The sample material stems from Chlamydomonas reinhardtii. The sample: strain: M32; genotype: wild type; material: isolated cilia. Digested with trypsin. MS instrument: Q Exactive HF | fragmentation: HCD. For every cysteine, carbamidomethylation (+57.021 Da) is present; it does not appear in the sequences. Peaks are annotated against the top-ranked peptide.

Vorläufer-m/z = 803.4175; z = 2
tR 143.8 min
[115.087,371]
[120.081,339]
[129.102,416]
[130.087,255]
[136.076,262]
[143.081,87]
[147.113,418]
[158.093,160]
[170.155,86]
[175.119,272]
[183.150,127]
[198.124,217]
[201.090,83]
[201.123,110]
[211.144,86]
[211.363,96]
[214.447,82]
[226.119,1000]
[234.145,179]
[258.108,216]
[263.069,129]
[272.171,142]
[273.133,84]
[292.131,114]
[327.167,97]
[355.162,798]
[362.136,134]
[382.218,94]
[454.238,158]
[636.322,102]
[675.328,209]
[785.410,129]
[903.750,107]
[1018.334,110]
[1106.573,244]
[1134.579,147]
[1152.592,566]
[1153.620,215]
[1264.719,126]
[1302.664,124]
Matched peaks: 129.102 is y1-H2O, 130.087 is y1-NH3, 147.113 is y1, 198.124 is a2, 226.119 is b2, 234.145 is y2, 258.108 is QE internal, 327.167 is a3, 355.162 is b3, 382.218 is PQR internal, 454.238 is y4-H2O, 636.322 is b11++, 1106.573 is a10, 1134.579 is b10, 1152.592 is y10
Call: PQEVPQRPAMHTSK [high]
Modifications: none | Chemical formula: C68H112N22O21S | Monoisotopic mass: 1604.8093 Da | Bond coverage: 7 of 13 | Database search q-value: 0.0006 | Protein's organism: Chlamydomonas reinhardtii | Measured neutral mass: 1604.820 Da | Order not shown by the fragments: P1-Q2, P5-M10